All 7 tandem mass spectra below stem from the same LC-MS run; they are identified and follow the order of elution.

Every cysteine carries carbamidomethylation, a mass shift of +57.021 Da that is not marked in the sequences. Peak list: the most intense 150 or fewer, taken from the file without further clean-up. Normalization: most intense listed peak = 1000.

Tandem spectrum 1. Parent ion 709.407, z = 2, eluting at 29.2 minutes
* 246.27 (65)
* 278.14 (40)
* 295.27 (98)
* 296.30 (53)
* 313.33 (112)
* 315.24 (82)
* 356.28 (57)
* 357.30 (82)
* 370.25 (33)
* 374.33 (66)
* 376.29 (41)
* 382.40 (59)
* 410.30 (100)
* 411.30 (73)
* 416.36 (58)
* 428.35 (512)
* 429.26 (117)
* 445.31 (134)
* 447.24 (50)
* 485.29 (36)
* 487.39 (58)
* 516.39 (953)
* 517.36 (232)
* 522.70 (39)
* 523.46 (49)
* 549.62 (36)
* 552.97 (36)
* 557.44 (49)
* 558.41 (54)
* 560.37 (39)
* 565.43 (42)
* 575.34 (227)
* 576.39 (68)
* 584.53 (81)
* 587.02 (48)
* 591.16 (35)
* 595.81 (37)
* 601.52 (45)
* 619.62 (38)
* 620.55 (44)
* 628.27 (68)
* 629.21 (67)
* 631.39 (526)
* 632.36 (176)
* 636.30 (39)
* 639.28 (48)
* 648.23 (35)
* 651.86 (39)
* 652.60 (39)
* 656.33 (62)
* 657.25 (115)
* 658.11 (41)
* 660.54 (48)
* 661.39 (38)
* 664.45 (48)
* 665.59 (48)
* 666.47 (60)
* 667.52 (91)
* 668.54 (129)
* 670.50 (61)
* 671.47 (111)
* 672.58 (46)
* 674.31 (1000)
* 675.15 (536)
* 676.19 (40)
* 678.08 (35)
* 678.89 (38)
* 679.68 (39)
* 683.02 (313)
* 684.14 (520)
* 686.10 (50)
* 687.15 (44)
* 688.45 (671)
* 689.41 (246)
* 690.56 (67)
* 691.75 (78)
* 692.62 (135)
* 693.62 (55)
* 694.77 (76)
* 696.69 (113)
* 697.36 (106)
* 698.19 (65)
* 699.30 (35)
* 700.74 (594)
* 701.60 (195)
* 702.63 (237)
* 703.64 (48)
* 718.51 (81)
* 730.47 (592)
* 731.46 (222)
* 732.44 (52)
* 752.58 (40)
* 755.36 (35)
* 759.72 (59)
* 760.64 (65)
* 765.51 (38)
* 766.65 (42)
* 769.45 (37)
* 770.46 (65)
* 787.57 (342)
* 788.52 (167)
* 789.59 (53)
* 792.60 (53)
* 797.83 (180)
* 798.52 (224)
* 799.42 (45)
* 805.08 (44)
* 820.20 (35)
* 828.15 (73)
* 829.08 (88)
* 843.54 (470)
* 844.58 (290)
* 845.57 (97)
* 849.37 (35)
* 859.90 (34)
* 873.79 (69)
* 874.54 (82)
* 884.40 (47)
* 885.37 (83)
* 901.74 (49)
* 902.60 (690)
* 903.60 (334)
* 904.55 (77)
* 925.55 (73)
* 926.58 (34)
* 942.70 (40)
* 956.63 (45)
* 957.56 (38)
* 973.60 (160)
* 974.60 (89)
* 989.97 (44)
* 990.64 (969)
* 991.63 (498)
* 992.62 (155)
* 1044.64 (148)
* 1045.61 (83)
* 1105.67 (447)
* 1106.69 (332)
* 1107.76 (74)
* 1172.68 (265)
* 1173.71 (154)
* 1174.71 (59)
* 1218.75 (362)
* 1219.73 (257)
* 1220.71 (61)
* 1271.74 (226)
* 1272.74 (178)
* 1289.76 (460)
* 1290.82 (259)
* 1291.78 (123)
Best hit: KAIDFLVDAAQVK
Estimated confidence: 99%
Close rivals: none close
Protein: Trigger factor (tig, A0ABT5UNS9)
Matched peaks: 246.27 is y(2), 374.33 is y(3), 445.31 is y(4), 516.39 is y(5), 631.39 is y(6), 730.47 is y(7), 843.54 is y(8), 990.64 is y(9), 1105.67 is y(10), 1218.75 is y(11), 1289.76 is y(12), 313.33 is b(3), 428.35 is b(4), 575.34 is b(5), 688.45 is b(6), 787.57 is b(7), 902.60 is b(8), 973.60 is b(9), 1044.64 is b(10), 1172.68 is b(11), 1271.74 is b(12), 356.28 is y(3)-H2O, 357.30 is y(3)-NH3, 295.27 is b(3)-H2O, 410.30 is b(4)-H2O, 557.44 is b(5)-H2O, 558.41 is b(5)-NH3, 670.50 is b(6)-H2O, 671.47 is b(6)-NH3, 769.45 is b(7)-H2O, 956.63 is b(9)-NH3, 874.54 is a(8), 700.74 is p-H2O++, 429.26 is b(4) M+1, 517.36 is y(5) M+1, 576.39 is b(5) M+1, 632.36 is y(6) M+1, 672.58 is b(6)-NH3 M+1, 689.41 is b(6) M+1, 731.46 is y(7) M+1, 788.52 is b(7) M+1, 844.58 is y(8) M+1, 903.60 is b(8) M+1, 974.60 is b(9) M+1, 991.63 is y(9) M+1, 1045.61 is b(10) M+1, 1106.69 is y(10) M+1, 1173.71 is b(11) M+1, 1219.73 is y(11) M+1, 1290.82 is y(12) M+1

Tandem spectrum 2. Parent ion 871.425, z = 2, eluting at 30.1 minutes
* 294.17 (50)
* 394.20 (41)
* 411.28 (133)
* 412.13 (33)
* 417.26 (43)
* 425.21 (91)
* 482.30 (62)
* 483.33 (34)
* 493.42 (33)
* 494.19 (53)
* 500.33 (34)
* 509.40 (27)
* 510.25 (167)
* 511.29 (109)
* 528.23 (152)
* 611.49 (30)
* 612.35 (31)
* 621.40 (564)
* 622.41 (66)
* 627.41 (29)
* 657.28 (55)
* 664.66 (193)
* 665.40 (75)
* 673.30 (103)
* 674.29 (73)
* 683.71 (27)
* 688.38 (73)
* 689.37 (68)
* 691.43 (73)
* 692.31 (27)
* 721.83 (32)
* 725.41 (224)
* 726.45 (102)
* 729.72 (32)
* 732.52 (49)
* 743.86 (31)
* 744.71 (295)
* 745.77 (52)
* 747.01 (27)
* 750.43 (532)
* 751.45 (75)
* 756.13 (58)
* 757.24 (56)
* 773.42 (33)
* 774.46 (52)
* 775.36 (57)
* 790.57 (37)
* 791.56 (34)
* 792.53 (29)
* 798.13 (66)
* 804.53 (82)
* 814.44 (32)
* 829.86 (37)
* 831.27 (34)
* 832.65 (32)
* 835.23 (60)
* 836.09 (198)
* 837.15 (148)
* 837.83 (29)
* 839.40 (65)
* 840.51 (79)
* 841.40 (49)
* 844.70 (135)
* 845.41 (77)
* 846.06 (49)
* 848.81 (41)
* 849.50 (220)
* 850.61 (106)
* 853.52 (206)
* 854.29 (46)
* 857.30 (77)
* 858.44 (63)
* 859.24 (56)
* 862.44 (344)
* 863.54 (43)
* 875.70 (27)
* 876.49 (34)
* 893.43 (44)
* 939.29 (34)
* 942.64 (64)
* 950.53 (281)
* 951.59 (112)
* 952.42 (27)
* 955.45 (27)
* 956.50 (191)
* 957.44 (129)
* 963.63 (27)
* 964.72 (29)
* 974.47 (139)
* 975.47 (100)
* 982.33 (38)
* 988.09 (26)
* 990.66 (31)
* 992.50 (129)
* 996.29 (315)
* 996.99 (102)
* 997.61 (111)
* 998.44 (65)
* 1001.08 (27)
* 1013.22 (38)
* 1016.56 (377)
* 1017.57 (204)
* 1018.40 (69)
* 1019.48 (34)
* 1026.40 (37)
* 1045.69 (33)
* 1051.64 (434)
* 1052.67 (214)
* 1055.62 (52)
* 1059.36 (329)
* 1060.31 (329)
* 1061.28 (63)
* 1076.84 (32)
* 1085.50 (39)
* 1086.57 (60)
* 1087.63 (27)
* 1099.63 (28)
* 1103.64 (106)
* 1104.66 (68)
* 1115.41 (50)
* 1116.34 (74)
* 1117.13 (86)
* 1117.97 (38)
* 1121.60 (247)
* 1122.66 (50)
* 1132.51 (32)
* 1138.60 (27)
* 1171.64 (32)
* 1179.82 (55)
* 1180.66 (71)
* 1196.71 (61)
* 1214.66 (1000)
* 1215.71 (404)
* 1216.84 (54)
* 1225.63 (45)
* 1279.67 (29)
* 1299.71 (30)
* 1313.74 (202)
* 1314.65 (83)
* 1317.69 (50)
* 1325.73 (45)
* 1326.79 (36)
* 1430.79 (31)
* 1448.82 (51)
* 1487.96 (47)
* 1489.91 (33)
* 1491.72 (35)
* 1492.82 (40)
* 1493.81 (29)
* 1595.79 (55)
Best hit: EGNQVYTTVEPVMFK
Estimated confidence: 99%
Close rivals: none close
Matched peaks: 294.17 is y(2), 425.21 is y(3), 621.40 is y(5), 750.43 is y(6), 849.50 is y(7), 950.53 is y(8), 1051.64 is y(9), 1214.66 is y(10), 1313.74 is y(11), 528.23 is b(5), 691.43 is b(6), 893.43 is b(8), 992.50 is b(9), 1121.60 is b(10), 1317.69 is b(12), 1448.82 is b(13), 1196.71 is y(10)-H2O, 411.28 is b(4)-H2O, 510.25 is b(5)-H2O, 673.30 is b(6)-H2O, 774.46 is b(7)-H2O, 775.36 is b(7)-NH3, 876.49 is b(8)-NH3, 974.47 is b(9)-H2O, 1103.64 is b(10)-H2O, 1299.71 is b(12)-H2O, 1430.79 is b(13)-H2O, 500.33 is a(5), 862.44 is p-H2O++, 622.41 is y(5) M+1, 692.31 is b(6) M+1, 751.45 is y(6) M+1, 850.61 is y(7) M+1, 951.59 is y(8) M+1, 1052.67 is y(9) M+1, 1104.66 is b(10)-H2O M+1, 1122.66 is b(10) M+1, 1215.71 is y(10) M+1, 1314.65 is y(11) M+1

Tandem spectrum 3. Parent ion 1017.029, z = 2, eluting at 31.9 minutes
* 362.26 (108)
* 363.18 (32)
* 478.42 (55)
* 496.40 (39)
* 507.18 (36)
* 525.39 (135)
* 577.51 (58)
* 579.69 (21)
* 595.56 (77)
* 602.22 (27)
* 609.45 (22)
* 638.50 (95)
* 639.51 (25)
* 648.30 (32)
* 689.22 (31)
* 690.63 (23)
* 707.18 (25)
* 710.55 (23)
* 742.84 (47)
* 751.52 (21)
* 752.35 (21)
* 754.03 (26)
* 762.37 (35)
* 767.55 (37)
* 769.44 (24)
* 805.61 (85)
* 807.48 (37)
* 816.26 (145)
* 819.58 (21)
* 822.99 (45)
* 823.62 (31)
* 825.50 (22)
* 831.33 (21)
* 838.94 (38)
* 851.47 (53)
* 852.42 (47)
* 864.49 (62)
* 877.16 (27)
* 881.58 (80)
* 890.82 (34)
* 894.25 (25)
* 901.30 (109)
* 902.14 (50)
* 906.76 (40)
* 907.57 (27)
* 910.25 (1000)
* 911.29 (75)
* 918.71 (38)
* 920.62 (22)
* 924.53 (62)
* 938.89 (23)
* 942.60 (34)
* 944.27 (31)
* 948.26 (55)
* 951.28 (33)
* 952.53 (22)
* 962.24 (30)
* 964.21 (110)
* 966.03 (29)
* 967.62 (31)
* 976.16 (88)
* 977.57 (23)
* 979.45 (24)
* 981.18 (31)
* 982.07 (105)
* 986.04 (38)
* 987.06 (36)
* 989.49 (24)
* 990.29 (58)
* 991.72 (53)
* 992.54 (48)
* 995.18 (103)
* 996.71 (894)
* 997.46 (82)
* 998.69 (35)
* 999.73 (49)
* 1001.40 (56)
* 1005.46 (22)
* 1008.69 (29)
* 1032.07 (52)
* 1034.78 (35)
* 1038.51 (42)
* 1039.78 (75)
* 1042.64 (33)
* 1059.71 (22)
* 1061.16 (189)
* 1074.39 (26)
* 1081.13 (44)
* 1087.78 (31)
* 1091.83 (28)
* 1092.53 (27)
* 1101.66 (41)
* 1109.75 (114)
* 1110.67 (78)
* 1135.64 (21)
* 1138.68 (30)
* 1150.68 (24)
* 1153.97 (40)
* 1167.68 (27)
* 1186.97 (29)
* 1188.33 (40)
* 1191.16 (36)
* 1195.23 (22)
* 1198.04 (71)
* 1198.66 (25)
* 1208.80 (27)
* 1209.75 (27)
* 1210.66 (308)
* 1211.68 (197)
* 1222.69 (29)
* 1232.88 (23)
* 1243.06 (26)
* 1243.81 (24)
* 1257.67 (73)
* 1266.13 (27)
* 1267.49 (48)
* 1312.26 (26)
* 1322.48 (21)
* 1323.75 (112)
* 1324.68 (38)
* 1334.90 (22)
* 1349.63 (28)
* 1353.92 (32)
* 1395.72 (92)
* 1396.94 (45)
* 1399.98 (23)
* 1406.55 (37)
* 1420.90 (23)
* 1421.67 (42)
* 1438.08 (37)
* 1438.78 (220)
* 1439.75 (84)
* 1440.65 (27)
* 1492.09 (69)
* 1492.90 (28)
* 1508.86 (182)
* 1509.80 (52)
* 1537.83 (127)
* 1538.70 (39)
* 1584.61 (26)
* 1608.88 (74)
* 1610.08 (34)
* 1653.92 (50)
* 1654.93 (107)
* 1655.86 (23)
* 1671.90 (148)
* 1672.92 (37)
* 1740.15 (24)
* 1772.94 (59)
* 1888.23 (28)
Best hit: TLPIAVDITNNNELYTNK
Estimated confidence: 99%
Close rivals: none close
Matched peaks: 362.26 is y(3), 525.39 is y(4), 638.50 is y(5), 767.55 is y(6), 881.58 is y(7), 1109.75 is y(9), 1210.66 is y(10), 1323.75 is y(11), 1438.78 is y(12), 1537.83 is y(13), 1608.88 is y(14), 910.25 is y(16)++, 496.40 is b(5), 595.56 is b(6), 710.55 is b(7), 823.62 is b(8), 924.53 is b(9), 1395.72 is b(13), 1508.86 is b(14), 1671.90 is b(15), 1772.94 is b(16), 864.49 is y(7)-NH3, 977.57 is y(8)-H2O, 1092.53 is y(9)-NH3, 901.30 is y(16)-H2O++, 478.42 is b(5)-H2O, 577.51 is b(6)-H2O, 805.61 is b(8)-H2O, 1135.64 is b(11)-NH3, 1653.92 is b(15)-H2O, 1654.93 is b(15)-NH3, 363.18 is y(3) M+1, 639.51 is y(5) M+1, 1110.67 is y(9) M+1, 1211.68 is y(10) M+1, 1324.68 is y(11) M+1, 1439.75 is y(12) M+1, 1509.80 is b(14) M+1, 1538.70 is y(13) M+1, 1655.86 is b(15)-NH3 M+1, 1672.92 is b(15) M+1

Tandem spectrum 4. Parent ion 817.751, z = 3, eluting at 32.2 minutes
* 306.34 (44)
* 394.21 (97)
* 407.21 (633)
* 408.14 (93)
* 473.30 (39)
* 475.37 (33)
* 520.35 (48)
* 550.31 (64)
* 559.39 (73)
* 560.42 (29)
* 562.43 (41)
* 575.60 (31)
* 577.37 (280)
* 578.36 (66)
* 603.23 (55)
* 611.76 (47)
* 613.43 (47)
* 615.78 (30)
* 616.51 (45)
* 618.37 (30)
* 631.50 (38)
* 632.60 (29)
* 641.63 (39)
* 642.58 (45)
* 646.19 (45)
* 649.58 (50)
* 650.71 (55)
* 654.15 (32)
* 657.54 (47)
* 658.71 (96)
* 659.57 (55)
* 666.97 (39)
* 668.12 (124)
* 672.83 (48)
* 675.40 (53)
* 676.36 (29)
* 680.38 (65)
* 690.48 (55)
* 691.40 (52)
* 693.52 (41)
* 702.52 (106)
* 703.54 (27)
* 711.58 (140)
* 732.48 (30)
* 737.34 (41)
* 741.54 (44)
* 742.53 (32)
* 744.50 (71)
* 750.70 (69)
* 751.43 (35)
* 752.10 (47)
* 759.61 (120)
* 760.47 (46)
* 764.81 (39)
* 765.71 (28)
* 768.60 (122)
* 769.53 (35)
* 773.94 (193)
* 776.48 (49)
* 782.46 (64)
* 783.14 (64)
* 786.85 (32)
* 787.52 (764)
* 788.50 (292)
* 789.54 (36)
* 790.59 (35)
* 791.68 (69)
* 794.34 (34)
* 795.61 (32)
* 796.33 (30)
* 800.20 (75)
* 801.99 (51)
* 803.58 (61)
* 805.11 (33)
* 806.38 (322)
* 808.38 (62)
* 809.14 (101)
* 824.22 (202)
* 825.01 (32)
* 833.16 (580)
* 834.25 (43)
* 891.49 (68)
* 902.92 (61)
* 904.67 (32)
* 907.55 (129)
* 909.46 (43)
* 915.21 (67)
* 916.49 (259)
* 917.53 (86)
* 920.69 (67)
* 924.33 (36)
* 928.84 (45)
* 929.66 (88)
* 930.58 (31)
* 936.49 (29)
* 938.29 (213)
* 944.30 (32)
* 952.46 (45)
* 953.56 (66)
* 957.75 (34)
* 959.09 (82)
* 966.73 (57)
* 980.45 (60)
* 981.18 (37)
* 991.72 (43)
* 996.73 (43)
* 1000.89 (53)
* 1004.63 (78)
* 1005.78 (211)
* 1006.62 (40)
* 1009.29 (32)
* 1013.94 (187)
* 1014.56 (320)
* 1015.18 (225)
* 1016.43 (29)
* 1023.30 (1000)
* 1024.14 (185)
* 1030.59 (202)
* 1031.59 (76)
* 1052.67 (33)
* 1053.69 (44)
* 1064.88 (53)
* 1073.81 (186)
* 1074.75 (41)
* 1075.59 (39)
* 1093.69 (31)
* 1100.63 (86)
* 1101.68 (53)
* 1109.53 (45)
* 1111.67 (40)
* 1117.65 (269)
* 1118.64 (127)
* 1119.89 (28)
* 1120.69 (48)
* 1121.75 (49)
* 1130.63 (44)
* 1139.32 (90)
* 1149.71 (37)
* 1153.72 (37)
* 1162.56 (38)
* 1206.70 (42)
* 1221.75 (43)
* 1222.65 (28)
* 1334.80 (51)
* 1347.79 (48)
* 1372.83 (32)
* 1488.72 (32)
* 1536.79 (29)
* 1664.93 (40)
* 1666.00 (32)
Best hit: KPDVYSITSETLSNEPIGITMR
Estimated confidence: 99%
Close rivals: none close
Protein: Basic amino acid ABC transporter substrate-binding protein (B2M23_17540, A0AAC9W4E4)
Matched peaks: 407.21 is y(3), 520.35 is y(4), 577.37 is y(5), 787.52 is y(7), 394.21 is y(7)++, 916.49 is y(8), 1030.59 is y(9), 1117.65 is y(10), 1120.69 is b(10), 1221.75 is b(11), 1334.80 is b(12), 668.12 is b(12)++, 711.58 is b(13)++, 768.60 is b(14)++, 1664.93 is b(15), 833.16 is b(15)++, 938.29 is b(17)++, 1023.30 is b(19)++, 1073.81 is b(20)++, 1139.32 is b(21)++, 1100.63 is y(10)-NH3, 702.52 is b(13)-H2O++, 759.61 is b(14)-H2O++, 408.14 is y(3) M+1, 578.36 is y(5) M+1, 788.50 is y(7) M+1, 917.53 is y(8) M+1, 1031.59 is y(9) M+1, 1101.68 is y(10)-NH3 M+1, 1118.64 is y(10) M+1, 1222.65 is b(11) M+1, 1666.00 is b(15) M+1

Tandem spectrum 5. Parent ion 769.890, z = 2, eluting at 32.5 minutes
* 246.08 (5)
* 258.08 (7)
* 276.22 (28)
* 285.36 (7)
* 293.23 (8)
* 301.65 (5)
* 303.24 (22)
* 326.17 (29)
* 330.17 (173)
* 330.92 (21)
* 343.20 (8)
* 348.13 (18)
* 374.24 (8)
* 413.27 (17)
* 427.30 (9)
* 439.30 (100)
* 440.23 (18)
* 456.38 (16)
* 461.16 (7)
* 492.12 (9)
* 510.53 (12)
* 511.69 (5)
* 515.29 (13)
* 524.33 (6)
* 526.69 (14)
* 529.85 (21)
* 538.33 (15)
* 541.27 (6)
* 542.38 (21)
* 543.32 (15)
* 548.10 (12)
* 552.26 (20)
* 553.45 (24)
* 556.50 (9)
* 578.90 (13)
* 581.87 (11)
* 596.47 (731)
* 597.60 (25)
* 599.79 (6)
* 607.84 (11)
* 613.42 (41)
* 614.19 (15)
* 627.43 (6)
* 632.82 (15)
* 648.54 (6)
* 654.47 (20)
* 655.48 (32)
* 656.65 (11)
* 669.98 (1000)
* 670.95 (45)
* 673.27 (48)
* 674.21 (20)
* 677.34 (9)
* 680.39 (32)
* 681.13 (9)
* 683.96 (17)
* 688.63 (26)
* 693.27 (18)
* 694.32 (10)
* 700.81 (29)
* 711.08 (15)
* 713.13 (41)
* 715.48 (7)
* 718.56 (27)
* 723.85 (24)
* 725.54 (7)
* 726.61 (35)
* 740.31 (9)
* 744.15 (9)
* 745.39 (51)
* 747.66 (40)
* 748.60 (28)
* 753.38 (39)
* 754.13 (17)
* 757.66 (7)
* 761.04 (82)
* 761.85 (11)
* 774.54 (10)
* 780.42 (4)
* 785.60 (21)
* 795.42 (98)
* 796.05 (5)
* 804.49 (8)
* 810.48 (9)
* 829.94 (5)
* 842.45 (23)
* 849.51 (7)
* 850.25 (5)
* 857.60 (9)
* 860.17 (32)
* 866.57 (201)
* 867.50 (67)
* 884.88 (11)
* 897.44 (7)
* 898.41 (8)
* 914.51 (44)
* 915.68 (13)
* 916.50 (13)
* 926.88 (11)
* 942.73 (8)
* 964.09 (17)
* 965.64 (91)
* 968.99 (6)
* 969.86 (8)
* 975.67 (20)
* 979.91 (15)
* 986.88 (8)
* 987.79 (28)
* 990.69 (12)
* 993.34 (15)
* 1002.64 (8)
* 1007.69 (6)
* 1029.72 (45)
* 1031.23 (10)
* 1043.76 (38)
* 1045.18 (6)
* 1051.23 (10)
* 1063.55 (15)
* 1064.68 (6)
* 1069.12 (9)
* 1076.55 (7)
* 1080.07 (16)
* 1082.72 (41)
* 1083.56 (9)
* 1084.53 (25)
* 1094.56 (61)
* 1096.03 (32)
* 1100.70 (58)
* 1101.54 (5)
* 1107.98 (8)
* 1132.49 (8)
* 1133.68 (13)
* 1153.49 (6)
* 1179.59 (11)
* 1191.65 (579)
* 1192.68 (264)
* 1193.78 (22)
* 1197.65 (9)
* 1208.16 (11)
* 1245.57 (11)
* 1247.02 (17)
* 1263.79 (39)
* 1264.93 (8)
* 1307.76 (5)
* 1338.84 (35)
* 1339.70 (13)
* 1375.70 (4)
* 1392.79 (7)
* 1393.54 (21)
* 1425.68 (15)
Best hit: LSFPEVADQLYEK
Estimated confidence: 99%
Close rivals: none close
Protein: Pyruvate:ferredoxin oxidoreductase (nifJ, A0AAC9W427)
Matched peaks: 276.22 is y(2), 439.30 is y(3), 680.39 is y(5), 795.42 is y(6), 866.57 is y(7), 965.64 is y(8), 1094.56 is y(9), 1191.65 is y(10), 596.47 is y(10)++, 1338.84 is y(11), 669.98 is y(11)++, 673.27 is b(6), 1100.70 is b(10), 1263.79 is b(11), 330.17 is b(3)-H2O, 655.48 is b(6)-H2O, 726.61 is b(7)-H2O, 1082.72 is b(10)-H2O, 761.04 is p-H2O++, 440.23 is y(3) M+1, 656.65 is b(6)-H2O M+1, 674.21 is b(6) M+1, 867.50 is y(7) M+1, 1101.54 is b(10) M+1, 1192.68 is y(10) M+1, 1264.93 is b(11) M+1, 1339.70 is y(11) M+1

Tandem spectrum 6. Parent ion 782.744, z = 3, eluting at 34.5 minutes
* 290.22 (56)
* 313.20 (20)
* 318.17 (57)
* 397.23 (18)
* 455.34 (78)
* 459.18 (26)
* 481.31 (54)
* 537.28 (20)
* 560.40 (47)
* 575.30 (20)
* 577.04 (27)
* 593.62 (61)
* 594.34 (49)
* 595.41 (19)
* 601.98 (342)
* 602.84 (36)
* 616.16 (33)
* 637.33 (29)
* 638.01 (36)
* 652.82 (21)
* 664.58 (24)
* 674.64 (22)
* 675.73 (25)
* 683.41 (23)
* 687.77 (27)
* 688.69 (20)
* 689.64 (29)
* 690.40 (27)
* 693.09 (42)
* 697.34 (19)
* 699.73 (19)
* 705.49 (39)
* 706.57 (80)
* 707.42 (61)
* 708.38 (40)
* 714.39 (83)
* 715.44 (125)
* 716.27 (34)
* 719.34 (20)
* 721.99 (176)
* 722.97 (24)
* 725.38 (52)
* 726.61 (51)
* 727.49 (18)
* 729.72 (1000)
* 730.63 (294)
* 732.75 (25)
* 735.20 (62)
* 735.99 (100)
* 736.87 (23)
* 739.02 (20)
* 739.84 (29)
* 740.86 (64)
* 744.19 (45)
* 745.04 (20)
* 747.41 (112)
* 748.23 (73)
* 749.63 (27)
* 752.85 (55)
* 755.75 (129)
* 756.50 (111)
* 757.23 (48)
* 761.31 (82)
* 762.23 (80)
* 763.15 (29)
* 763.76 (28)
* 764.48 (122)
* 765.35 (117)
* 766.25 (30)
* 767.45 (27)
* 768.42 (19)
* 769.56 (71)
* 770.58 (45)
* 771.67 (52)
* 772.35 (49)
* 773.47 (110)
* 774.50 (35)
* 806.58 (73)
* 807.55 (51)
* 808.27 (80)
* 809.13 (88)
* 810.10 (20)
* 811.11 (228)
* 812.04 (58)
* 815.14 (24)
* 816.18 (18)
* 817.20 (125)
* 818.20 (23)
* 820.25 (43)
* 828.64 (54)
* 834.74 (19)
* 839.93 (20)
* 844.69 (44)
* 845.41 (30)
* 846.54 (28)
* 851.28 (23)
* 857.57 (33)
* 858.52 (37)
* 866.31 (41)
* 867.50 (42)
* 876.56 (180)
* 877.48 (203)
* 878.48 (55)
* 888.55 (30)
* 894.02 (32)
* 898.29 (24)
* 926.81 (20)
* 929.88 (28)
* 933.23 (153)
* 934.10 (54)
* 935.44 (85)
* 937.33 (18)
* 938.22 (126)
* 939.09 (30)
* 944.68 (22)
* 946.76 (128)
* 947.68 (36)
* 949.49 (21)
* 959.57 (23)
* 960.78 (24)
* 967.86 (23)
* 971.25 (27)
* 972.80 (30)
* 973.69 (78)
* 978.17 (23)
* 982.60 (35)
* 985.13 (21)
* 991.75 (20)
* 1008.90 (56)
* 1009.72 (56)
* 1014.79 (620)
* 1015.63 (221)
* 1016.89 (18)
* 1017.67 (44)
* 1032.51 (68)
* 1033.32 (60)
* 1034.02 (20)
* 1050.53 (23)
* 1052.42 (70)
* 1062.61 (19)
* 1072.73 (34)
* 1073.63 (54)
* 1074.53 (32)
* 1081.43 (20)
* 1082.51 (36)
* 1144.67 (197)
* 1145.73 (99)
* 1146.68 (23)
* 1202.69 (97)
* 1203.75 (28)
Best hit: ALQAACVYPVAPGIEVFTNTPK
Estimated confidence: 99%
Close rivals: none close
Protein: Ferredoxin (B2M23_11935, A0AAC9QUW4)
Matched peaks: 560.40 is y(5), 806.58 is y(7), 935.44 is y(8), 1202.69 is y(11), 601.98 is y(11)++, 817.20 is y(15)++, 946.76 is y(17)++, 313.20 is b(3), 455.34 is b(5), 714.39 is b(7), 877.48 is b(8), 1073.63 is b(10), 1144.67 is b(11), 878.48 is b(8) M+1, 1074.53 is b(10) M+1, 1145.73 is b(11) M+1, 1203.75 is y(11) M+1

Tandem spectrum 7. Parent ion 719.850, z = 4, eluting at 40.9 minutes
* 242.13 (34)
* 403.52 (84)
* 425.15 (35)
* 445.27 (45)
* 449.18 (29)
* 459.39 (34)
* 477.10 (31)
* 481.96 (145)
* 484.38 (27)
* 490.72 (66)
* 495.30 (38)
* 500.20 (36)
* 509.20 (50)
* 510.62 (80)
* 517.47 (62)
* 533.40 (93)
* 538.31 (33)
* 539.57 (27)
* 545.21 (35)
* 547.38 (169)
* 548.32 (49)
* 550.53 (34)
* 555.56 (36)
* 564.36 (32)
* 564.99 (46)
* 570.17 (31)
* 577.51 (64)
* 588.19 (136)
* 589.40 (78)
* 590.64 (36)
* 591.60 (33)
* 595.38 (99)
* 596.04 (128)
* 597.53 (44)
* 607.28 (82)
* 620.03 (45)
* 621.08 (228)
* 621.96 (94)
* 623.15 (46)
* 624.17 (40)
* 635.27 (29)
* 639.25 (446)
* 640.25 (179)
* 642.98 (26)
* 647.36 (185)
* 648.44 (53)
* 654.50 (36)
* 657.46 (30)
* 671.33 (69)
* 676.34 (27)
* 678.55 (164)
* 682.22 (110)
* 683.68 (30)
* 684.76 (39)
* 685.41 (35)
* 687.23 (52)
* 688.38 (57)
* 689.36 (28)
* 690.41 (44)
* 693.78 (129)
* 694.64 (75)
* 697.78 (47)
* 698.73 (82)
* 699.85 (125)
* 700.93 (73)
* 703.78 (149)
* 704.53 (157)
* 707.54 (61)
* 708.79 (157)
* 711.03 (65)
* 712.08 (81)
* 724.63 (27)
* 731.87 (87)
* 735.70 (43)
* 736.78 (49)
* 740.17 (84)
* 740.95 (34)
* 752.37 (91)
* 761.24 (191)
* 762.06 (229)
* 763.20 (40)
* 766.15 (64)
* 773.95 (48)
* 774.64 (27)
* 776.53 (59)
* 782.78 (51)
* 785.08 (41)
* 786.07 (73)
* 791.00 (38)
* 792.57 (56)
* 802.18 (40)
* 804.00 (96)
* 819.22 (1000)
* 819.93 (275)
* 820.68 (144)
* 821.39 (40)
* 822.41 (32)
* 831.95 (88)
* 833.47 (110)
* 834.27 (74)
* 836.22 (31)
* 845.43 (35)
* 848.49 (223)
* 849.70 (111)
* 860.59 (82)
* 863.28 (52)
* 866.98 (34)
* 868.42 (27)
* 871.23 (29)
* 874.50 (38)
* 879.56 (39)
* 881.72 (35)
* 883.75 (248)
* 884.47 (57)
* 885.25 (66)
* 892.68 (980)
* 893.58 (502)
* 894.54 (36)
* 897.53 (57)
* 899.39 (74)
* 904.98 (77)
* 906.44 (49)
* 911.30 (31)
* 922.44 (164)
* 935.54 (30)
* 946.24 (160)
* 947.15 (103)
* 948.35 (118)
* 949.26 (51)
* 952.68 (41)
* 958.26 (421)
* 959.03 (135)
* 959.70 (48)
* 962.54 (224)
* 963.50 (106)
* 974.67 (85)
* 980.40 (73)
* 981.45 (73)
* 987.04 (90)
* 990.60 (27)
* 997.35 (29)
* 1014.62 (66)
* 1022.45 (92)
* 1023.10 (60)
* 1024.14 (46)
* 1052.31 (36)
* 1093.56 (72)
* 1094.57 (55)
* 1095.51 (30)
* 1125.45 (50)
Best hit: IDDAHAPIEMFDDLDTALAVFSEGKR
Estimated confidence: 90%
Close rivals: none close
Matched peaks: 647.36 is y(12)++, 703.78 is y(13)++, 819.22 is y(15)++, 892.68 is y(16)++, 958.26 is y(17)++, 639.25 is y(17)+++, 1022.45 is y(18)++, 682.22 is y(18)+++, 833.47 is b(8), 962.54 is b(9), 481.96 is b(9)++, 1093.56 is b(10), 547.38 is b(10)++, 621.08 is b(11)++, 678.55 is b(12)++, 595.38 is y(16)+++ or a(6), 752.37 is y(20)+++ or y(14)-H2O++, 834.27 is b(8) M+1, 963.50 is b(9) M+1, 1094.57 is b(10) M+1

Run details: Sample: Eubacterium limosum. Recorded for this sample: strain: ATCC 8486; material: cells; medium: defined medium with 50 mM proline betaine; treatment: growth substrate proline betaine. The protein sample was treated with trypsin for digestion. Mass spectrometer: Orbitrap Fusion. The fragment scans are low resolution (about ±0.5 m/z).